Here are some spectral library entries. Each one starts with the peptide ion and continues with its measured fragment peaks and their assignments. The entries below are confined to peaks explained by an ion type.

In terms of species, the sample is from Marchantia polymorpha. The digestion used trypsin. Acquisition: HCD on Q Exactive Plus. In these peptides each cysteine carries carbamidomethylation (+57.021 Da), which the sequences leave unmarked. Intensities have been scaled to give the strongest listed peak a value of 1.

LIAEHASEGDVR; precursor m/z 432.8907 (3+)
110.072 <0.31> (Imm-H)
112.087 <0.32> (Imm-R-NH3)
175.119 <0.35> (y1)
199.180 <0.63> (a2)
209.104 <0.12> (internal-HA)
274.187 <1.00> (y2)
320.136 <0.17> (internal-AEH-H2O)
338.145 <0.22> (internal-AEH)
409.183 <0.11> (internal-AEHA)
435.706 <0.45> (y8++)
535.747 <0.29> (y10++)
575.272 <0.09> (y5)
592.287 <0.15> (y11++)
662.312 <0.28> (y6)
733.347 <0.38> (y7)
870.404 <0.10> (y8)
Certainty: 99%

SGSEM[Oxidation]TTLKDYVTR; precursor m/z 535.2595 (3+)
102.055 <0.12> (Imm-E)
117.066 <0.80> (a2)
136.075 <0.21> (Imm-Y)
145.061 <1.00> (b2)
175.119 <0.29> (y1)
189.087 <0.18> (internal-SE-CO)
214.082 <0.12> (b3-H2O)
217.082 <0.18> (internal-SE)
232.092 <0.16> (b3)
276.166 <0.16> (y2)
375.234 <0.22> (y3)
391.213 <0.23> (y6++)
498.278 <0.17> (y8++)
529.255 <0.10> (parent-H2O+++)
538.297 <0.48> (y4)
539.796 <0.10> (y9-H2O++)
548.802 <0.34> (y9++)
590.321 <0.35> (y10-CH4SO++)
622.320 <0.48> (y10++)
653.324 <0.71> (y5)
654.844 <0.19> (y11-CH4SO++)
677.836 <0.15> (y11-H2O++)
686.840 <0.24> (y11++)
698.358 <0.40> (y12-CH4SO++)
726.869 <0.32> (y13-CH4SO++)
730.357 <0.49> (y12++)
749.858 <0.09> (y13-H2O++)
758.867 <0.47> (y13++)
781.419 <0.43> (y6)
894.504 <0.24> (y7)
995.549 <0.19> (y8)
1096.599 <0.16> (y9)
Certainty: 99%

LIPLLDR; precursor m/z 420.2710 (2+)
112.086 <0.02> (Imm-R-NH3)
158.091 <0.03> (y1-NH3)
175.118 <0.25> (y1)
183.148 <0.24> (internal-IP-CO)
199.180 <0.52> (a2)
211.143 <0.11> (internal-IP)
227.174 <0.11> (b2)
290.144 <0.04> (y2)
307.186 <0.75> (y5++)
386.203 <0.02> (y3-NH3)
403.228 <0.32> (y3)
516.311 <0.29> (y4)
596.332 <0.02> (y5-NH3)
613.364 <1.00> (y5)
Certainty: 85%
Other candidates: ILPLLDR 5%; ILPLIDR 5%

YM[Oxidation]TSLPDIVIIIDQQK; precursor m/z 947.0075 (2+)
104.053 <0.12> (Imm-M)
129.102 <0.06> (y1-H2O)
136.075 <0.18> (Imm-Y)
147.113 <0.08> (y1)
311.105 <0.37> (b2)
412.153 <0.16> (b3)
425.239 <0.07> (internal-PDIV)
481.172 <0.16> (b4-H2O)
499.182 <0.08> (b4)
518.257 <0.14> (y4)
538.324 <0.08> (internal-PDIVI)
548.266 <0.05> (b5-CH4SO)
594.259 <0.14> (b5-H2O)
631.340 <0.17> (y5)
651.408 <0.11> (internal-PDIVII)
744.423 <0.15> (y6)
857.509 <0.12> (y7)
956.575 <0.09> (y8)
1281.738 <1.00> (y11)
1394.820 <0.07> (y12)
1481.842 <0.07> (y13)
1582.900 <0.13> (y14)
Certainty: 99%